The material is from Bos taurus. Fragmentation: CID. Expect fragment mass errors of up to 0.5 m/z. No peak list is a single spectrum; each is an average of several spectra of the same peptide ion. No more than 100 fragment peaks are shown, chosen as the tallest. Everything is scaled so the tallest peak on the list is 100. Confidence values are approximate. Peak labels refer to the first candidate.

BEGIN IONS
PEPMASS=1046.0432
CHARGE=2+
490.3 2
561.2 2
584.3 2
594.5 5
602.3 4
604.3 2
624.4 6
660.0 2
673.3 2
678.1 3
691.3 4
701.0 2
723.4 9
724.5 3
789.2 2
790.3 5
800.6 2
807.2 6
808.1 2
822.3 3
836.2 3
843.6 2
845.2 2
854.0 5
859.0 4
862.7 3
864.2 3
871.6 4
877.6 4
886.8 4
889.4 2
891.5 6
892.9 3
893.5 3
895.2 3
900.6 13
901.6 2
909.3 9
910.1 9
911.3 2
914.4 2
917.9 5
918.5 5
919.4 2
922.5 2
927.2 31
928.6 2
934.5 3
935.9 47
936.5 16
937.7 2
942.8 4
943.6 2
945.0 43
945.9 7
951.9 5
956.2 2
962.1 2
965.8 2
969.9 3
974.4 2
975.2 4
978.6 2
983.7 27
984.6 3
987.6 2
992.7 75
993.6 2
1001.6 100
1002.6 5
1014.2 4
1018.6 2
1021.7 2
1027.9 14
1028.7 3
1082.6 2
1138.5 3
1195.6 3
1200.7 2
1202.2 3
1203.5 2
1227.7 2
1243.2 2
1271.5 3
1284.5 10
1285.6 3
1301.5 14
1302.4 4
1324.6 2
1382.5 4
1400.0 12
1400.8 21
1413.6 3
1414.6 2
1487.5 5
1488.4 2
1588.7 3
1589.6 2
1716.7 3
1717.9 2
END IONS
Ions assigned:
604.3  y6+
678.1  b6+
691.3  y7+
790.3  y8+
807.2  b7+
808.1  b7+ isotope
836.2  a8+
864.2  b8+
889.4  y9+
900.6  b17-H2O++
909.3  b17++
935.9  b18-H2O++
945.0  b18++
1001.6  b19++
1227.7  y12+
1284.5  y13+ or b12-NH3+
1301.5  b12+
1302.4  b12+ isotope
1382.5  b13-H2O+
1400.8  b13+
1413.6  y14+
1414.6  y14+ isotope
1487.5  b14+
1488.4  b14+ isotope
1588.7  b15+
1589.6  b15+ isotope
1716.7  b16+
Candidate: EAC(cam)FAVEGPKLVVSTQTALA (near certain, 98%)
Mods: carbamidomethylation on C3 | Elemental formula: C92H151N23O30S | Calculated monoisotopic mass: 2090.0718 Da | Matched intensity: 45% | Cleavages seen: 12 of 19 | Source protein: Albumin (ALB, P02769) | Position in protein: 588-607 | Order taken from the database: E1-V6, P9-L11